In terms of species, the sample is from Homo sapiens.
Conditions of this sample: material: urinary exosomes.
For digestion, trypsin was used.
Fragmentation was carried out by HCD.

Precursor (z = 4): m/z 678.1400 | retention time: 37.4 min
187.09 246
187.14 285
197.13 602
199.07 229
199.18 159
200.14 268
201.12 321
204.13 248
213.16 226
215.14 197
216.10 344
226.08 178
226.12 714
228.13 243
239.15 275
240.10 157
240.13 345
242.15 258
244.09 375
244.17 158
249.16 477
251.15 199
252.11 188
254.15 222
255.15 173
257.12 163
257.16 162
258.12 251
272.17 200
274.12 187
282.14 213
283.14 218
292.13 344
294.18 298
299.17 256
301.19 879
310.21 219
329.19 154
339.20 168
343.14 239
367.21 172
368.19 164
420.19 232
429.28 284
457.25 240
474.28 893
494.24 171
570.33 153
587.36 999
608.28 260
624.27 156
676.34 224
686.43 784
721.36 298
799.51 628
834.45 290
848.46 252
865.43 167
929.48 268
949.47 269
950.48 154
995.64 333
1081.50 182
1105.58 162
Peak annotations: 474.28 y4; 587.36 y5; 294.18 y5²⁺; 686.43 y6; 799.51 y7; 995.64 y9; 244.09 b2; 494.24 b4; 608.28 b5; 721.36 b6; 834.45 b7; 949.47 b8; 457.25 y4-NH3; 570.33 y5-NH3; 226.08 b2-H2O; 216.10 a2; 310.21 int IPV; 339.20 int PQL
Putative peptide: NELHNLLDKPQLQ[Deamidated]GIPVLVLGNKR
Certainty: 50%
Other candidates: NELHNLLDKPQ[Deamidated]LQGIPVLVLGNKR - 35%; NELHNLLDKPQLQGIPVLVLGNKR with an M+1 precursor - 5%